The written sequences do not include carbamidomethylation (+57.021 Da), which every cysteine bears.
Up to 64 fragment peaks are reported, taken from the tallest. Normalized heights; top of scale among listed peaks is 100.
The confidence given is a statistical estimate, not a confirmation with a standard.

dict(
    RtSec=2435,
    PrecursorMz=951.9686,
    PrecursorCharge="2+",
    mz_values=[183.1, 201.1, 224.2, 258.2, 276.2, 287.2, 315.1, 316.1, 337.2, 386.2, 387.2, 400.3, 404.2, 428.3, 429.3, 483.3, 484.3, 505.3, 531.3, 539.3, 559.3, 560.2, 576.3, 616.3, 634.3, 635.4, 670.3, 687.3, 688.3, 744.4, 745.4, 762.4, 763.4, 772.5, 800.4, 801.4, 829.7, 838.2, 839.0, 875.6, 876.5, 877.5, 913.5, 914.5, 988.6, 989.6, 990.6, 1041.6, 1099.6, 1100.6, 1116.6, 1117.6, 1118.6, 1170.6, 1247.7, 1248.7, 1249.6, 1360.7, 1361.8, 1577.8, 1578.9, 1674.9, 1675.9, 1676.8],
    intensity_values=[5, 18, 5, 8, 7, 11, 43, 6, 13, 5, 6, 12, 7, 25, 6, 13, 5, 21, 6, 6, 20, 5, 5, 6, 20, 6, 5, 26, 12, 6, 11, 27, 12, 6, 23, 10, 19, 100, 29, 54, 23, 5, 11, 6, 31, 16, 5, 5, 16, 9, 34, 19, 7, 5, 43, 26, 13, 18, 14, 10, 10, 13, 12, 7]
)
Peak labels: [(201.1, "a2"), (258.2, "y2-H2O"), (276.2, "y2"), (386.2, "y3-H2O"), (387.2, "y3-NH3"), (404.2, "y3"), (505.3, "y4"), (616.3, "y5-H2O"), (634.3, "y5"), (635.4, "y5 isotope"), (744.4, "y6-H2O"), (745.4, "y6-NH3"), (762.4, "y6"), (763.4, "y6 isotope"), (838.2, "y14(2+)"), (875.6, "y7"), (876.5, "y7 isotope"), (988.6, "y8"), (989.6, "y8 isotope"), (1099.6, "y9-NH3"), (1100.6, "y9-NH3 isotope"), (1116.6, "y9"), (1117.6, "y9 isotope"), (1247.7, "y10"), (1248.7, "y10 isotope"), (1360.7, "y11"), (1361.8, "y11 isotope"), (1577.8, "y13"), (1578.9, "y13 isotope"), (1674.9, "y14"), (1675.9, "y14 isotope")]
Candidates:
  EVPGCLMQILQETQEK, confident, 99%
PTMs: only the fixed ones | Formula: C80H135N21O28S2 | Calculated monoisotopic mass: 1901.9227 Da | Error: -0.0 ppm | Bonds covered: 12 of 15 | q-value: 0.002 | Order not shown by the fragments: E1-V2, G4-C5, E15-K16

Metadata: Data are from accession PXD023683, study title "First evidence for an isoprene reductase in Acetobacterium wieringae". Recorded for this sample: organism: enrichment culture (Acetobacterium wieringae and Comamonas sp.); material: cells; medium: H2/bicarbonate minimal medium; treatment: isoprene; time: 10 days. The digestion used trypsin. For these measurements the instrument was Orbitrap Fusion Lumos and fragmentation was done by HCD. The fragment scans are low resolution (about ±0.5 m/z).